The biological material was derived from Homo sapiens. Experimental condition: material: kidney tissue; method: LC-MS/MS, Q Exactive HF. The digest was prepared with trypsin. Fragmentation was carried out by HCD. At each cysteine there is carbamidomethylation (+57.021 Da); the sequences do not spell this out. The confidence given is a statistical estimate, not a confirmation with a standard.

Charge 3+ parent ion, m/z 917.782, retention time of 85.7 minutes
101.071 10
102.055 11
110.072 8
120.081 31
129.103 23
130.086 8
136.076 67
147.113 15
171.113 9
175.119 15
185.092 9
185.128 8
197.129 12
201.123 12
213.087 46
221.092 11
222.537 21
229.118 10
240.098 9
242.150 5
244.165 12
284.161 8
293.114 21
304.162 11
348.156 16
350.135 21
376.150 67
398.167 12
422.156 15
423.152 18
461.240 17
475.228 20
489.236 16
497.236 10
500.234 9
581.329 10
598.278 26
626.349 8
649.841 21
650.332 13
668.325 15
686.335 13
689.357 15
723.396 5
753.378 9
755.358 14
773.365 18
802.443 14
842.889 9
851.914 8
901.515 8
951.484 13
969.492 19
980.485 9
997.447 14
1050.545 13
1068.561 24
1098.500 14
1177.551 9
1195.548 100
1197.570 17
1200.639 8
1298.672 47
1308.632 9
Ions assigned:
ion	m/z
y(1) +K	147.113
y(5)	581.329
y(7) +GD	753.378
y(9) +EN(+0.98)	997.447
y(10) +T	1098.500
y(11) +P	1195.548
y(11)²⁺	598.278
y(12) +L	1308.632
b(2) +SP	185.092
b(3) +V	284.161
b(5) +SE	500.234
b(7) +SV	686.335
b(8) +S	773.365
b(10) +PV	969.492
b(11) +V	1068.561
y(1)-H2O	129.103
y(1)-NH3	130.086
b(7)-H2O	668.325
b(8)-H2O	755.358
b(10)-H2O	951.484
b(11)-H2O	1050.545
int PV	197.129
int LS	201.123
int PD	213.087
int PDY	376.150
int PDYL	489.236
immonium E	102.055
immonium F	120.081
immonium Y	136.076
Candidate: SPVSESVSPVVPDYLPTEN(+0.98)GDFLSSK (0.99)
Mods: deamidation on N19
Matched intensity: 58%
Bond coverage: 14 of 25
Protein match: Bridge-like lipid transfer protein family member 3B (BLTP3B, A0JNW5)
Protein's organism: Homo sapiens
Residues the ladder does not order: S1-P2, S4-E5, S6-V7, P9-V10, P12-Y14, E18-N19, G20-D21, F22-S25